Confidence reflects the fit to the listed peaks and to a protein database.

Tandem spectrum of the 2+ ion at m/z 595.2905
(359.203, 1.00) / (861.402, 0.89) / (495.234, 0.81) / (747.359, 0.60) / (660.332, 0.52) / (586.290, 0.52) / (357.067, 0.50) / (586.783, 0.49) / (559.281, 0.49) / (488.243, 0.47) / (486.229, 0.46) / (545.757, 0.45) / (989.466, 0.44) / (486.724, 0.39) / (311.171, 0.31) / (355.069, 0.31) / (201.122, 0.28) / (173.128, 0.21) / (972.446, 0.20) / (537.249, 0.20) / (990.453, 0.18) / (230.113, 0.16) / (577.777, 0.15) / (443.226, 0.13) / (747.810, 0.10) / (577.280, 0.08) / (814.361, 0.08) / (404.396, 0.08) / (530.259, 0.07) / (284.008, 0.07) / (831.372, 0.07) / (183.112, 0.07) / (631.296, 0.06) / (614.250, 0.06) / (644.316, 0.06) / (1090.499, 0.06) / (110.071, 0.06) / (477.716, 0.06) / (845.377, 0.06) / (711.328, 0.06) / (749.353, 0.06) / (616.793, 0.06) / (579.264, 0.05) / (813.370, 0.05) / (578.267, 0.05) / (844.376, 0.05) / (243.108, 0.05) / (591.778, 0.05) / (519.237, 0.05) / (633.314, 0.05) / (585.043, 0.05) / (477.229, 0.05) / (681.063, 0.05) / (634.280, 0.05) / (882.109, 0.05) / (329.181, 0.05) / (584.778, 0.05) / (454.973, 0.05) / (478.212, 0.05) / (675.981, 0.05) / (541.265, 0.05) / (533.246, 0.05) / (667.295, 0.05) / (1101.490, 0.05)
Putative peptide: VTQNSTAEPSR - secure, 99%
Modified residues: none
Chemical formula: C47H80N16O20
Precursor mass error: -5.9 ppm
Matched intensity: 78%
Cleavages seen: 8 of 10
Protein: F-BAR domain only protein 1 (FCHO1, O14526)
Location: 331-341
Species: Homo sapiens
Residues whose order the peaks leave open: P9-R11
Marked peaks: 359.203 (y3), 488.243 (y4), 559.281 (y5), 660.332 (y6), 747.359 (y7), 861.402 (y8), 989.466 (y9), 495.234 (y9^2), 1090.499 (y10), 545.757 (y10^2), 201.122 (b2), 329.181 (b3), 443.226 (b4), 530.259 (b5), 631.296 (b6), 831.372 (b8), 541.265 (y5-H2O), 844.376 (y8-NH3), 972.446 (y9-NH3), 486.229 (y9-H2O^2), 486.724 (y9-NH3^2), 537.249 (y10-NH3^2), 183.112 (b2-H2O), 311.171 (b3-H2O), 813.370 (b8-H2O), 814.361 (b8-NH3), 173.128 (a2), 586.290 (p-H2O^2), 586.783 (p-NH3^2), 230.113 (int(TQ)), 243.108 (int(QN)), 845.377 (y8-NH3+i)

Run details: The analysed material came from Homo sapiens. Precursors were fragmented using HCD.